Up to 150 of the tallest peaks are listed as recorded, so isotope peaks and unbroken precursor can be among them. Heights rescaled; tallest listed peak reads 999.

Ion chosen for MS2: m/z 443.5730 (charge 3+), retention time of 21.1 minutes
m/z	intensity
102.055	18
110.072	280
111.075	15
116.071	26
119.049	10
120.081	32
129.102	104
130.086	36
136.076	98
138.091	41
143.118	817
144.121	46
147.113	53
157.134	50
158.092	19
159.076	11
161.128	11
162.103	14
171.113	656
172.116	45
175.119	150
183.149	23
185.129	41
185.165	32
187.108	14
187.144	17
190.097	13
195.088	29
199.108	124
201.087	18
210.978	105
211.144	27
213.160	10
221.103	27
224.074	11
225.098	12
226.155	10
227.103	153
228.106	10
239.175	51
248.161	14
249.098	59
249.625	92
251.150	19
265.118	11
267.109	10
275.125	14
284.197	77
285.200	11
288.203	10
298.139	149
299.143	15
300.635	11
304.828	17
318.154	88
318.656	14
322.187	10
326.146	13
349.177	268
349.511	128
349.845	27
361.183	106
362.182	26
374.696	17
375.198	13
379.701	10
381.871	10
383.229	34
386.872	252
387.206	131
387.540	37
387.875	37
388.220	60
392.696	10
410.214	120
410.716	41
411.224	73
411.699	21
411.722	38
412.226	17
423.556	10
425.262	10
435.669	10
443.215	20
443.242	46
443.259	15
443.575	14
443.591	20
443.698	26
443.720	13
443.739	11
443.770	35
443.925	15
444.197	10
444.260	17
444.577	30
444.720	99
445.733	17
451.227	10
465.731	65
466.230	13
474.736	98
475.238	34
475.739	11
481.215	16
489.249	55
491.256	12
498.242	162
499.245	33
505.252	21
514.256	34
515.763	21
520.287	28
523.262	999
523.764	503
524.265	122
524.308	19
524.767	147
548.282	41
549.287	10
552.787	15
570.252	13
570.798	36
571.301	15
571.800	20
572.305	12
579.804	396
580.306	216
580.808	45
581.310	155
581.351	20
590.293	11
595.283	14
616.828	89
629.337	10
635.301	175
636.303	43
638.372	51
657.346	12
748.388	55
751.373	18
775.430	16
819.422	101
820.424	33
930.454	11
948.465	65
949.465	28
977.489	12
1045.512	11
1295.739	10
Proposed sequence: AVLPEALHHGER
Match confidence: 0.99
Modifications: none
Calculated monoisotopic mass: 1327.6997 Da
Share of listed intensity explained: 80%
Cleavages seen: 10 of 11
Protein match: Putative esterase YitV (yitV, P70948)
Neutral mass: 1327.697 Da
Stretches of unproven order: G10-E11
Ion assignments: 102.055: immonium E, 110.072: immonium H, 111.075: immonium H iso1, 143.118: a2, 144.121: a2 iso1, 157.134: int AL-CO, 158.092: y1-NH3, 171.113: b2, 172.116: b2 iso1, 175.119: y1, 183.149: int LP-CO, 185.129: int AL, 185.165: int VL-CO, 195.088: int HG, 199.108: int PE-CO, 201.087: int EA, 211.144: int LP, 213.160: int VL, 227.103: int PE, 228.106: int PE iso1, 249.625: y4²⁺, 251.150: int LH, 275.125: int HH, 284.197: b3, 285.200: b3 iso1, 298.139: int PEA, 299.143: int PEA iso1, 318.154: y5²⁺, 318.656: y5²⁺ iso1, 322.187: int ALH, 349.177: y9³⁺, 349.511: y9³⁺ iso1, 349.845: y9³⁺ iso2, 361.183: y3, 362.182: y3 iso1, 374.696: y6²⁺, 375.198: y6²⁺ iso1, 386.872: y10³⁺, 387.206: y10³⁺ iso1, 387.540: y10³⁺ iso2, 387.875: y10³⁺ iso3, 410.214: y7²⁺, 410.716: y7²⁺ iso1, 411.224: int LPEA, 412.226: int LPEA iso1, 443.575: precursor³⁺, 451.227: int EALH, 465.731: y8-H2O²⁺, 466.230: y8-H2O²⁺ iso1, 474.736: y8²⁺, 475.238: y8²⁺ iso1, 475.739: y8²⁺ iso2, 481.215: y4-NH3, 498.242: y4, 499.245: y4 iso1, 514.256: y9-H2O²⁺, 523.262: y9²⁺, 523.764: y9²⁺ iso1, 524.265: y9²⁺ iso2, 524.767: y9²⁺ iso3, 548.282: int PEALH, 549.287: int PEALH iso1, 570.798: y10-H2O²⁺, 571.301: y10-H2O²⁺ iso1, 571.800: y10-H2O²⁺ iso2, 572.305: y10-H2O²⁺ iso3, 579.804: y10²⁺, 580.306: y10²⁺ iso1, 580.808: y10²⁺ iso2, 629.337: y11²⁺, 635.301: y5, 636.303: y5 iso1, 748.388: y6, 819.422: y7, 820.424: y7 iso1, 930.454: y8-H2O, 948.465: y8, 949.465: y8 iso1, 1045.512: y9

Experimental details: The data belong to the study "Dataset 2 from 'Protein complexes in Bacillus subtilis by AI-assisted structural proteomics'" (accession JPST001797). In terms of species, the sample is from Bacillus subtilis subsp. subtilis str. 168. Sample conditions: strain: 168; material: cell debris (insoluble fraction); treatment: in-cell crosslinking with DSSO; fraction: SCX 14. The proteins underwent trypsin digestion. Source instrument: Q Exactive HF.